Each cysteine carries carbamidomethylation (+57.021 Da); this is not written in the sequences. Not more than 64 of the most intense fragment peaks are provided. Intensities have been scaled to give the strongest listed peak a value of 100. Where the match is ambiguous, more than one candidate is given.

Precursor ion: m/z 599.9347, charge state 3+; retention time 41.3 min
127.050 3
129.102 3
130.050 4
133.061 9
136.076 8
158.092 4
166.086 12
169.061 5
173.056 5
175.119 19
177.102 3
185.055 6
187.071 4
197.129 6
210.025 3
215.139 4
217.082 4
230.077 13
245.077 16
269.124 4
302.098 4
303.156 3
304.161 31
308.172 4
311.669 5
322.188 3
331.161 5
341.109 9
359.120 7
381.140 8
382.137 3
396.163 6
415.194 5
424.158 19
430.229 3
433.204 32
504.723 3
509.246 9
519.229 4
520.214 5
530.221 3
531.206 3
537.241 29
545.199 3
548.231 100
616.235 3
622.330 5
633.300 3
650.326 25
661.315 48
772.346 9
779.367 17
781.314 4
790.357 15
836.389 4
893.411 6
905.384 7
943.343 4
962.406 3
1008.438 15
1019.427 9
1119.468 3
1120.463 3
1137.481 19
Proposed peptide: DNGHLIEGGDEIDEER (prob. 0.99)
PTMs: none
Formula: C72H112N22O32
Calculated monoisotopic mass: 1796.7813 Da
Precursor error: +0.5 ppm
Cleavages seen: 13 of 15
Protein: Fascin-like domain-containing protein (PLOB_00005541, A0ABN8QFW9)
Measured neutral mass: 1796.782 Da
Assigned peaks:
548.23	y4
661.32	y5
433.20	y3
304.16	y2
537.24	b5
650.33	b6
424.16	b4
175.12	y1
1137.48	b11
779.37	b7
245.08	int DE
1008.44	b10
790.36	y6
230.08	b2
1019.43	y9
509.25	a5
772.35	y6-H2O
905.38	y7
359.12	int EGGD
893.41	b9
396.16	a4
622.33	a6
331.16	y5^2
415.19	y3-H2O
520.21	b5-NH3
173.06	int GD
169.06	int EG-H2O
308.17	int GHL
302.10	int GDE
158.09	y1-NH3
519.23	b5-H2O
187.07	int EG
217.08	int DE-CO
836.39	b8
269.12	b5^2
633.30	b6-NH3
530.22	y4-H2O
1120.46	b11-NH3
531.21	y4-NH3
1119.47	b11-H2O
504.72	b10^2
962.41	y8

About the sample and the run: The sample was sourced from Porites lobata. The sample: material: coral fragment; extract: host S9 post-mitochondrial protein fraction, tryptic digest. Digestion of the proteins employed trypsin. The instrument was Q Exactive, and the fragmentation method was HCD.